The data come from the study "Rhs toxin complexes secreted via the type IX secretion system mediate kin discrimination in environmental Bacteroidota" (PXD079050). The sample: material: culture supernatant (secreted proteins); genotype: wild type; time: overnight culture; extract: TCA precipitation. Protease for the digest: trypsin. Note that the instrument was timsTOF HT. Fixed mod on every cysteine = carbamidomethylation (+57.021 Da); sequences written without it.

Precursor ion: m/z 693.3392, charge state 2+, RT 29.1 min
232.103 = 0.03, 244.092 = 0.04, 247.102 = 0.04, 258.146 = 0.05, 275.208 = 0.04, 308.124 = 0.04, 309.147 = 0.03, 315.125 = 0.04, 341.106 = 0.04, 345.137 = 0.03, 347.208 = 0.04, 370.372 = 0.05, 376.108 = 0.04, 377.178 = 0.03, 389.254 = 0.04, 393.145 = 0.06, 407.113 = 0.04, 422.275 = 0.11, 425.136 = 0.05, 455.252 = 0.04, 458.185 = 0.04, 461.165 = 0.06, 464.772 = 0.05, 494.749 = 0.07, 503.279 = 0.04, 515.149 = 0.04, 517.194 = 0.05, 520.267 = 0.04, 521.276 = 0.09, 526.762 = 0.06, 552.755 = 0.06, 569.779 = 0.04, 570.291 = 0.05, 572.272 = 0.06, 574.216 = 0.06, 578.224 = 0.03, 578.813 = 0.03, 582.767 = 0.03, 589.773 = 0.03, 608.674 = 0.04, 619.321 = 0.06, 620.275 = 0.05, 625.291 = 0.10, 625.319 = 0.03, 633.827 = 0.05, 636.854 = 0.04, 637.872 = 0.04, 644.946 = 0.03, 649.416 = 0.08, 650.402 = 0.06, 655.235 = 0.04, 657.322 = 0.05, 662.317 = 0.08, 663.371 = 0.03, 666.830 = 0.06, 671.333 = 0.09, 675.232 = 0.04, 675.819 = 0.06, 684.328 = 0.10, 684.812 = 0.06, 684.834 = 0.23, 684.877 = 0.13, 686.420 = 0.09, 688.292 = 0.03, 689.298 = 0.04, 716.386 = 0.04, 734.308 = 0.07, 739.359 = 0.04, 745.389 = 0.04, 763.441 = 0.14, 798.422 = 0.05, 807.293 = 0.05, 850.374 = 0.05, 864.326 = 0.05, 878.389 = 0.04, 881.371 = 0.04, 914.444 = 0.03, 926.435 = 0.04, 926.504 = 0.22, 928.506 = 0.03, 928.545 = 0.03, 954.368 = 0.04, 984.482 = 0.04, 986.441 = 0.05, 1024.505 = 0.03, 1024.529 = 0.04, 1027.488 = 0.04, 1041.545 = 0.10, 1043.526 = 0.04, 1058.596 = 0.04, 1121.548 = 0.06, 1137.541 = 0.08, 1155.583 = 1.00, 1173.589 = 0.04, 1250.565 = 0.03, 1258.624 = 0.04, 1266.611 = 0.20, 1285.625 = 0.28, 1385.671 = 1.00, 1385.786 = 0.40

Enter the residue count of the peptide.
11 residues in total.

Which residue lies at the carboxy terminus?
Lysine (K).

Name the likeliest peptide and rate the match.
TENDYNNLFKK (confidence 0.99)

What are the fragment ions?
y2 275.208 | b3 345.137 | internal LFK 389.254 | y3 422.275 | y7-NH3^2 455.252 | y8^2 521.276 | y9-NH3^2 569.779 | b10^2 620.275 | prec-H2O^2 684.328 | prec-NH3^2 684.834 | y6 763.441 | y7 926.504 | y8-NH3 1024.505 | y8 1041.545 | y9 1155.583 | y10-H2O 1266.611 | prec 1385.671

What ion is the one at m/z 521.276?
The peak at m/z 521.276 is y8^2: the last 8 residues (DYNNLFKK), charge 2+.